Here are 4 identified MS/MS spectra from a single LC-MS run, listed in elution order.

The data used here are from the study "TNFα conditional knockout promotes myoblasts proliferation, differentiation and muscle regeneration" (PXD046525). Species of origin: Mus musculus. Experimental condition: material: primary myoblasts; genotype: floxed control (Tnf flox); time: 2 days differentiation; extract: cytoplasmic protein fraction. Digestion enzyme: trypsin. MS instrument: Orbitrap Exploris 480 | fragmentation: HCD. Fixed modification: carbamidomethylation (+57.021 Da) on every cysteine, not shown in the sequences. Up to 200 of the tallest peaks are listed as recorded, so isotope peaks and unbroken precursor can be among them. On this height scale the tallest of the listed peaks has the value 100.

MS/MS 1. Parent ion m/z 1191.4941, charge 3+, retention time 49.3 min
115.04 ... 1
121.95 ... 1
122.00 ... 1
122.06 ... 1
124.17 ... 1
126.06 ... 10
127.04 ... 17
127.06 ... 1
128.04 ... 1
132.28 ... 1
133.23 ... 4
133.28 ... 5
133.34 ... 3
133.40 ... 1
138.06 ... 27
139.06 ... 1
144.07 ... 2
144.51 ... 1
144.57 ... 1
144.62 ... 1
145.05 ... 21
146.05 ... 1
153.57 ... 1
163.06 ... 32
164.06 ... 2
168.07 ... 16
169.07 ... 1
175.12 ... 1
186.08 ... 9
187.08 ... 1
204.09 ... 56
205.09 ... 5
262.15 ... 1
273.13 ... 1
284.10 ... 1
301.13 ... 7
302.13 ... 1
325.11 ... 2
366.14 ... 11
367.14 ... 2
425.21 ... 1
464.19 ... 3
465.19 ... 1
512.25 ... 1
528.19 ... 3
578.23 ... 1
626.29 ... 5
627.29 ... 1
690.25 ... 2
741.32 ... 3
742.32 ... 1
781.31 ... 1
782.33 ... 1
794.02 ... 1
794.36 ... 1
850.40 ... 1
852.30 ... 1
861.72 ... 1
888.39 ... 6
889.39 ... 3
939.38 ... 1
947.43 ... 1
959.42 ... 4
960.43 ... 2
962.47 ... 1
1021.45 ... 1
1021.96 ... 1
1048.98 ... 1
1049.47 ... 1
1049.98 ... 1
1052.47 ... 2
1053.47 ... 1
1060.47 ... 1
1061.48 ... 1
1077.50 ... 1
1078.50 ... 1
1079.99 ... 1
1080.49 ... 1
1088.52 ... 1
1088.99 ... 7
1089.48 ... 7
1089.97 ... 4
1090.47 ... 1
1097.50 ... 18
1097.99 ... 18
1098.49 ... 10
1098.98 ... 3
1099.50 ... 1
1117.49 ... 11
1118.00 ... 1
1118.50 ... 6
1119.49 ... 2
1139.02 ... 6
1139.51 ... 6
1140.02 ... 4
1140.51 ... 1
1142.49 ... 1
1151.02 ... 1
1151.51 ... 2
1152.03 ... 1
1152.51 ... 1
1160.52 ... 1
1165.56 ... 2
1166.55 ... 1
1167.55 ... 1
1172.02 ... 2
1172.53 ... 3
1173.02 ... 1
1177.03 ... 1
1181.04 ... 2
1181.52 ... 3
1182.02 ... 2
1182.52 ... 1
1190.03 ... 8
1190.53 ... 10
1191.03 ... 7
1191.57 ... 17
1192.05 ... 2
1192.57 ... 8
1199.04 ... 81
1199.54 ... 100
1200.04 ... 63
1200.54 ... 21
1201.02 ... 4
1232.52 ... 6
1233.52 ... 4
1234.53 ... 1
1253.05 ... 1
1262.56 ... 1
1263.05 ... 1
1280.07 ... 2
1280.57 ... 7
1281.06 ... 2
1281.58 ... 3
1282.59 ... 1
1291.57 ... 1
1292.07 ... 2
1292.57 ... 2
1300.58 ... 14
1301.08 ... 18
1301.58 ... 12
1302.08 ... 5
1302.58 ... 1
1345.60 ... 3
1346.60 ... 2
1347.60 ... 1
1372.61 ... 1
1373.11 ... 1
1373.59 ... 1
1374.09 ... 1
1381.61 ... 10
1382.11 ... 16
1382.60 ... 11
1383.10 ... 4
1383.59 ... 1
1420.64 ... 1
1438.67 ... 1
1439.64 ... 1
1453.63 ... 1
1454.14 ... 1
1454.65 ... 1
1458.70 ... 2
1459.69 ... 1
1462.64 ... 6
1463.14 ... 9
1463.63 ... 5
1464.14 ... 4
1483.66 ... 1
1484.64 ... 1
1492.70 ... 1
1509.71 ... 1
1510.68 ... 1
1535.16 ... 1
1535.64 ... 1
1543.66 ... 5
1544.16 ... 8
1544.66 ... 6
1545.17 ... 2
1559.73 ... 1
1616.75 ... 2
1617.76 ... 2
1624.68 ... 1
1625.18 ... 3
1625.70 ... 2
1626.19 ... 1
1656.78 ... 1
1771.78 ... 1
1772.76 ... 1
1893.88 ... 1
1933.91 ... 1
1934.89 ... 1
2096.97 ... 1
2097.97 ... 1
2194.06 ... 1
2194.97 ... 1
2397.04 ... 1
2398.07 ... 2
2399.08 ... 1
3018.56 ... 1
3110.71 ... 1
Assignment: YHYN[Glycan:HexNAc2Hex6]GTLLDGTAFDNSYSR
Match confidence: good, 90%
Matched peaks:
175.12	y1
262.15	y2
512.25	y4
626.29	y5
741.32	y6
888.39	y7
959.42	y8
1060.47	y9
1117.49	y10
1232.52	y11
1345.60	y12
1458.70	y13
1616.75	y15
301.13	b2
464.19	b3
1077.50	b9
138.06	oxonium HexNAc fragment
144.07	oxonium HexNAc fragment
168.07	oxonium HexNAc-2H2O
186.08	oxonium HexNAc-H2O
204.09	oxonium HexNAc
366.14	oxonium HexHexNAc
528.19	oxonium Hex2HexNAc
1097.50	Y0^2+
1199.04	Y1^2+
1300.58	Y2^2+
1381.61	Y3^2+
1462.64	Y4^2+
1543.66	Y5^2+
139.06	oxonium HexNAc fragment M+1
169.07	oxonium HexNAc-2H2O M+1
187.08	oxonium HexNAc-H2O M+1
205.09	oxonium HexNAc M+1
302.13	b2 M+1
367.14	oxonium HexHexNAc M+1
465.19	b3 M+1
627.29	y5 M+1
742.32	y6 M+1
889.39	y7 M+1
960.43	y8 M+1
1061.48	y9 M+1
1118.50	y10 M+1
1119.49	y10 M+2
1199.54	Y1^2+ M+1
1200.04	Y1^2+ M+2
1200.54	Y1^2+ M+3
1233.52	y11 M+1
1234.53	y11 M+2
1301.08	Y2^2+ M+1
1301.58	Y2^2+ M+2
1302.08	Y2^2+ M+3
1346.60	y12 M+1
1347.60	y12 M+2
1382.11	Y3^2+ M+1
1382.60	Y3^2+ M+2
1383.10	Y3^2+ M+3
1459.69	y13 M+1
1463.14	Y4^2+ M+1
1463.63	Y4^2+ M+2
1464.14	Y4^2+ M+3
1544.16	Y5^2+ M+1
1544.66	Y5^2+ M+2
1545.17	Y5^2+ M+3
1617.76	y15 M+1

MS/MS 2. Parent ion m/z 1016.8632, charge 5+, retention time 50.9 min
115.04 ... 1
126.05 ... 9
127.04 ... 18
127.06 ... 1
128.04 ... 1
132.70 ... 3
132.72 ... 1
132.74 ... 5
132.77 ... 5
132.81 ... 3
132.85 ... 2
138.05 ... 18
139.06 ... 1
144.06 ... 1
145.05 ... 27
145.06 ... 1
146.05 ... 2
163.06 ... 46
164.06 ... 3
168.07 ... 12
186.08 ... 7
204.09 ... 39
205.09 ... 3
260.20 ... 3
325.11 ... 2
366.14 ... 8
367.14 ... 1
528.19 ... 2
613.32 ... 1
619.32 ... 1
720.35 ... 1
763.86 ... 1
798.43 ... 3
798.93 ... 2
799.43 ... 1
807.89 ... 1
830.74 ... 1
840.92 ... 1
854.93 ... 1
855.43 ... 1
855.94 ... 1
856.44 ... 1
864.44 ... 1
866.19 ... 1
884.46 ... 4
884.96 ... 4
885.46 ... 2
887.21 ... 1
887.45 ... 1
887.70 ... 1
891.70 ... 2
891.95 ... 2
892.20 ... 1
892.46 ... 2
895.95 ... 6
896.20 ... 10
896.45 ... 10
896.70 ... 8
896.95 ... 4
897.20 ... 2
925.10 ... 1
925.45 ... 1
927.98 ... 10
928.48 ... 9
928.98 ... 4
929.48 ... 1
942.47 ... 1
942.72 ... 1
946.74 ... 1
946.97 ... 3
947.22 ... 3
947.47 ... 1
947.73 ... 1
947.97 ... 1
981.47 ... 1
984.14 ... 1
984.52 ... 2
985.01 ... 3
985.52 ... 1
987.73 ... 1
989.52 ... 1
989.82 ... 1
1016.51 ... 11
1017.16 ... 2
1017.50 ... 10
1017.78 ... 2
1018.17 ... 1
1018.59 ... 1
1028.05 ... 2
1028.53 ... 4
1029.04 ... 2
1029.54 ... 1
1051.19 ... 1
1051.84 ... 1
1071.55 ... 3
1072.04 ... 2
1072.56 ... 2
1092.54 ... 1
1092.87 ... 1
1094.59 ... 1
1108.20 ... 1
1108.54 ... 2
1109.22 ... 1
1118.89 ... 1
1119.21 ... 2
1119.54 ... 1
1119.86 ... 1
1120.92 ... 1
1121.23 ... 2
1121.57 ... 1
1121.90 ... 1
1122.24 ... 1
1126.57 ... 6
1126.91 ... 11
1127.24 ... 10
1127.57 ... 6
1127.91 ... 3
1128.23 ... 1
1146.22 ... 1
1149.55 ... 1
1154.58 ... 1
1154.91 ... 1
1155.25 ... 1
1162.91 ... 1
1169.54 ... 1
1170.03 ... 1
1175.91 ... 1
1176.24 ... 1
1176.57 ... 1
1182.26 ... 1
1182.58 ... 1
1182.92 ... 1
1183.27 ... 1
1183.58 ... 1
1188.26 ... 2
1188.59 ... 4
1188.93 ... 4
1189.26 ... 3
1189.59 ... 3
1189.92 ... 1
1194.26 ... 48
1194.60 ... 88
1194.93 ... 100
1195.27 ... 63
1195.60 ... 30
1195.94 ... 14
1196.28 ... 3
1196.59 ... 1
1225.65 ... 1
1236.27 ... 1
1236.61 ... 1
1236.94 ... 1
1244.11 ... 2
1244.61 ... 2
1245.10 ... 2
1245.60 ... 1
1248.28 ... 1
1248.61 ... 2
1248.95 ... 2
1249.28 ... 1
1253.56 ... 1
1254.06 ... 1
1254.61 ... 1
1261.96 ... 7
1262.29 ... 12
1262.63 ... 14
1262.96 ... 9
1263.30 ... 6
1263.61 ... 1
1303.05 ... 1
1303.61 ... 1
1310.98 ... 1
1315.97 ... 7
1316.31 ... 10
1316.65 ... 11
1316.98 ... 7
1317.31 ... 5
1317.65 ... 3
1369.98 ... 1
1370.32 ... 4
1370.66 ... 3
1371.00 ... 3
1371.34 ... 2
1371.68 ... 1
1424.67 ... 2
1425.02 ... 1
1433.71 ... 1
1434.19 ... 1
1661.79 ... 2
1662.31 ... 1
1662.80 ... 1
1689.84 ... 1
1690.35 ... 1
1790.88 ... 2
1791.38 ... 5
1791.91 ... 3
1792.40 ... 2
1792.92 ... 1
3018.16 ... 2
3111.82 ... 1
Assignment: LLN[Glycan:HexNAc2Hex8]ATHQIGCQSSISGDTGVIHVVEKEEDLK
Match confidence: good, 90%
Matched peaks:
260.20	y2
989.52	y8
1225.65	y10
613.32	y10^2+
798.43	y14^2+
884.46	y16^2+
927.98	y17^2+
984.52	y18^2+
1028.05	y19^2+
1071.55	y20^2+
1244.11	y23^2+
1051.19	y29^3+
1126.57	y21-H2O^2+
138.05	oxonium HexNAc fragment
144.06	oxonium HexNAc fragment
168.07	oxonium HexNAc-2H2O
186.08	oxonium HexNAc-H2O
204.09	oxonium HexNAc
366.14	oxonium HexHexNAc
528.19	oxonium Hex2HexNAc
895.95	Y1^4+
1194.26	Y1^3+
1261.96	Y2^3+
1315.97	Y3^3+
1790.88	Y1^2+
139.06	oxonium HexNAc fragment M+1
205.09	oxonium HexNAc M+1
367.14	oxonium HexHexNAc M+1
798.93	y14^2+ M+1
799.43	y14^2+ M+2
884.96	y16^2+ M+1
885.46	y16^2+ M+2
896.20	Y1^4+ M+1
896.45	Y1^4+ M+2
896.70	Y1^4+ M+3
928.48	y17^2+ M+1
928.98	y17^2+ M+2
929.48	y17^2+ M+3
1194.60	Y1^3+ M+1
1194.93	Y1^3+ M+2
1195.27	Y1^3+ M+3
1244.61	y23^2+ M+1
1262.29	Y2^3+ M+1
1262.63	Y2^3+ M+2
1262.96	Y2^3+ M+3
1316.31	Y3^3+ M+1
1316.65	Y3^3+ M+2
1316.98	Y3^3+ M+3
1791.38	Y1^2+ M+1

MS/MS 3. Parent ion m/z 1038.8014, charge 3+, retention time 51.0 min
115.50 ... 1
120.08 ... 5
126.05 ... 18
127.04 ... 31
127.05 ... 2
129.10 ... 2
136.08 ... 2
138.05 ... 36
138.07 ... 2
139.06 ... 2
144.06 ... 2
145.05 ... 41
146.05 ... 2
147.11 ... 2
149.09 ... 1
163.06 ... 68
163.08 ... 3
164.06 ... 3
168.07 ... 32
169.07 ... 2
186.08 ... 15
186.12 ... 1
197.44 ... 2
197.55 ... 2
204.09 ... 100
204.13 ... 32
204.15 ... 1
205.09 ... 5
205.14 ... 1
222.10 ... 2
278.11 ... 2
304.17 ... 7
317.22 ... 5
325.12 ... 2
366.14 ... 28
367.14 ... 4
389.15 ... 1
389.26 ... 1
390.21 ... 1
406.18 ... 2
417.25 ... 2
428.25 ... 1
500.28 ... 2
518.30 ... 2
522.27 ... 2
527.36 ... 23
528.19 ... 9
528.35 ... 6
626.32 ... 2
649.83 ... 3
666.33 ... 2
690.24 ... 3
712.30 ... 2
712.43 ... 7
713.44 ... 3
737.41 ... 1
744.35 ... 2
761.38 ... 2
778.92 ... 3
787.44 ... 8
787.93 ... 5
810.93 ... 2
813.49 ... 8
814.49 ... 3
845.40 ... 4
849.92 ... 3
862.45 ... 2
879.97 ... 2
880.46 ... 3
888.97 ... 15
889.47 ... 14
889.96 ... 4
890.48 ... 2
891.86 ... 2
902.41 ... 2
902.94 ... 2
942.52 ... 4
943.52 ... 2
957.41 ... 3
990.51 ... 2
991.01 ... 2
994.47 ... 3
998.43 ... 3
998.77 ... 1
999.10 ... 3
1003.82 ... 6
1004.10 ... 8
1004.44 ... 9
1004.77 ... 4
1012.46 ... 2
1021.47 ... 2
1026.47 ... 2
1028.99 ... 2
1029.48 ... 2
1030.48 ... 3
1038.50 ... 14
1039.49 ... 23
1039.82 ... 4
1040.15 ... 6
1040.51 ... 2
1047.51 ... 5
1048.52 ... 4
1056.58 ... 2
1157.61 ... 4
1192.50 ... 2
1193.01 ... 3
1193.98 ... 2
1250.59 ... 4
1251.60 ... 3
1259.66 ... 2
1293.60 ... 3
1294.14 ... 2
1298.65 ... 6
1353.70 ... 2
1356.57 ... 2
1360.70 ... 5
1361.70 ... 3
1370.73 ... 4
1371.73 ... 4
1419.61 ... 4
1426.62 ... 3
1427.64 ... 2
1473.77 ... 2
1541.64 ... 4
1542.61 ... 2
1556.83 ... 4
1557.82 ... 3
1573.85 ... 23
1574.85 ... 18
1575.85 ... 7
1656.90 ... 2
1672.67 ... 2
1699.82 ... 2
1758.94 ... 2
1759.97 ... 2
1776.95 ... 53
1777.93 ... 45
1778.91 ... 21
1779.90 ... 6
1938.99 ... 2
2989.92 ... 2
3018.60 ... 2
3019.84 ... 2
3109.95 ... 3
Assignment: GVFITN[Glycan:HexNAc2Hex7]ETGQPLIGK
Match confidence: good, 90%
Matched peaks:
147.11	y1
204.13	y2
317.22	y3
527.36	y5
712.43	y7
813.49	y8
942.52	y9
1056.58	y10
1157.61	y11
304.17	b3
417.25	b4
518.30	b5
761.38	b7
1047.51	b10
1370.73	b13
186.12	y2-H2O
500.28	b5-H2O
744.35	b7-NH3
845.40	b8-NH3
1030.48	b10-NH3
1353.70	b13-NH3
129.10	a2
389.26	a4
138.05	oxonium HexNAc fragment
144.06	oxonium HexNAc fragment
168.07	oxonium HexNAc-2H2O
186.08	oxonium HexNAc-H2O
204.09	oxonium HexNAc
366.14	oxonium HexHexNAc
528.19	oxonium Hex2HexNAc
787.44	Y0^2+
888.97	Y1^2+
990.51	Y2^2+
1573.85	Y0
1776.95	Y1
120.08	F immonium
139.06	oxonium HexNAc fragment M+1
169.07	oxonium HexNAc-2H2O M+1
205.09	oxonium HexNAc M+1
205.14	y2 M+1
367.14	oxonium HexHexNAc M+1
787.93	Y0^2+ M+1
814.49	y8 M+1
889.47	Y1^2+ M+1
943.52	y9 M+1
991.01	Y2^2+ M+1
1048.52	b10 M+1
1371.73	b13 M+1
1574.85	Y0 M+1
1575.85	Y0 M+2

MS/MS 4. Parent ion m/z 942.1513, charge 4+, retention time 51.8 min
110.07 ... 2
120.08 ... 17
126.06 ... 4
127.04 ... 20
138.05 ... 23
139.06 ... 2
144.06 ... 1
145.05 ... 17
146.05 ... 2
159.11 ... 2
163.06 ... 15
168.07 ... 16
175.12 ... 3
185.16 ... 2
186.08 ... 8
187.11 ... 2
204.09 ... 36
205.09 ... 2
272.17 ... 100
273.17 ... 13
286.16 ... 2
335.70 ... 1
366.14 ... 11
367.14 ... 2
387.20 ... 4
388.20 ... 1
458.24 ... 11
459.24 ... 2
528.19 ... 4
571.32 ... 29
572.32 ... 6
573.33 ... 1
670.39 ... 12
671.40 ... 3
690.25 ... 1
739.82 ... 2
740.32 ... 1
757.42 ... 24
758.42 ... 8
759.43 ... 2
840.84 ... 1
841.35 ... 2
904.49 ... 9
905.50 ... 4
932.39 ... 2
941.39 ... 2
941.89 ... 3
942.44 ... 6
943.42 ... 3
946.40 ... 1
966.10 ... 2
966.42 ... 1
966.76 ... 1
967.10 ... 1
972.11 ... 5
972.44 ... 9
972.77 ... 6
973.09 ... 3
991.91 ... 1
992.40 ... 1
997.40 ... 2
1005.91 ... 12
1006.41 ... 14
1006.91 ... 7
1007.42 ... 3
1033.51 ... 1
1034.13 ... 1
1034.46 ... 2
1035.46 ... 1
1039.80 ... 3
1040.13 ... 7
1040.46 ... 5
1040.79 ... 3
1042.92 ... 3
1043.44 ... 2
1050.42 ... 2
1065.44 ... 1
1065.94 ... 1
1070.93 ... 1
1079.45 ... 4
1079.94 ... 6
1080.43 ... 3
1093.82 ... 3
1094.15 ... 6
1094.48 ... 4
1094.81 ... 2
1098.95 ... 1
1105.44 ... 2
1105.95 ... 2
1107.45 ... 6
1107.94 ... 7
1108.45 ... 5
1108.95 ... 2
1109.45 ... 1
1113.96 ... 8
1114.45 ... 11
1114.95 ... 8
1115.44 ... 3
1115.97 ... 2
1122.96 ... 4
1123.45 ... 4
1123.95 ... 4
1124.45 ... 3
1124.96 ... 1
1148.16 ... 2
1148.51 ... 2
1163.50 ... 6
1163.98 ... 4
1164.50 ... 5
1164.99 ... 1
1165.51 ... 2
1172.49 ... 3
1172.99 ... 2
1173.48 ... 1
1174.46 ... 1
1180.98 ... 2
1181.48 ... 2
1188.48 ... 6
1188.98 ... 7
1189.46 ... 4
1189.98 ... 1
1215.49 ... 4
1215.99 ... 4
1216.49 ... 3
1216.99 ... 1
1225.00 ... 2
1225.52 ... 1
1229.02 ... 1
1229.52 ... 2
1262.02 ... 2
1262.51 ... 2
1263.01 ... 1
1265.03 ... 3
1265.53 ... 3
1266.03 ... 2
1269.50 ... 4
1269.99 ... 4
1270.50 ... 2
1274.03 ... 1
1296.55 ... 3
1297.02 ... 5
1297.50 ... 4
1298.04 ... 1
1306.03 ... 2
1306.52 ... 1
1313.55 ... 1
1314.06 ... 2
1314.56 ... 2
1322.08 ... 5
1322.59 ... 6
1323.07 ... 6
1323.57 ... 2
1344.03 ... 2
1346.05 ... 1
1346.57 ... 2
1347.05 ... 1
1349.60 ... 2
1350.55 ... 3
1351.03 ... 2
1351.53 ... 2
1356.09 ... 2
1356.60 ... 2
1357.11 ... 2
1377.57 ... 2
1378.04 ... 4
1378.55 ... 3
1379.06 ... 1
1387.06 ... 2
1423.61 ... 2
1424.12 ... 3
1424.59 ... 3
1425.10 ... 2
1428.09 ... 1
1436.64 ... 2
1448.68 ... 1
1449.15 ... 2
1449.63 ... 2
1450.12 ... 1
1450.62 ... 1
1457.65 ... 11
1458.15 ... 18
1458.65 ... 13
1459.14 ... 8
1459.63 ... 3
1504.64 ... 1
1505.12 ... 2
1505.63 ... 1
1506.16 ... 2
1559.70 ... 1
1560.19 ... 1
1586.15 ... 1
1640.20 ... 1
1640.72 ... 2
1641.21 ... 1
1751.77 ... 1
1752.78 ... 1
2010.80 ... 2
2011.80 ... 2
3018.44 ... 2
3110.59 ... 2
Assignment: HNN[Glycan:HexNAc2Hex4]DTQHIWESDSNEFSVIADPR
Match confidence: good, 90%
Matched peaks:
175.12	y1
272.17	y2
387.20	y3
458.24	y4
571.32	y5
286.16	y5^2+
670.39	y6
335.70	y6^2+
757.42	y7
904.49	y8
1751.77	y15
138.05	oxonium HexNAc fragment
144.06	oxonium HexNAc fragment
168.07	oxonium HexNAc-2H2O
186.08	oxonium HexNAc-H2O
204.09	oxonium HexNAc
366.14	oxonium HexHexNAc
528.19	oxonium Hex2HexNAc
972.11	Y1^3+
1039.80	Y2^3+
1093.82	Y3^3+
1356.09	Y0^2+
1457.65	Y1^2+
1640.20	Y3^2+
159.11	internal-SV-CO
187.11	internal-SV
110.07	H immonium
120.08	F immonium
139.06	oxonium HexNAc fragment M+1
205.09	oxonium HexNAc M+1
273.17	y2 M+1
367.14	oxonium HexHexNAc M+1
459.24	y4 M+1
572.32	y5 M+1
671.40	y6 M+1
758.42	y7 M+1
759.43	y7 M+2
905.50	y8 M+1
1040.13	Y2^3+ M+1
1040.46	Y2^3+ M+2
1040.79	Y2^3+ M+3
1094.15	Y3^3+ M+1
1094.48	Y3^3+ M+2
1094.81	Y3^3+ M+3
1356.60	Y0^2+ M+1
1357.11	Y0^2+ M+2
1458.15	Y1^2+ M+1
1458.65	Y1^2+ M+2
1459.14	Y1^2+ M+3
1752.78	y15 M+1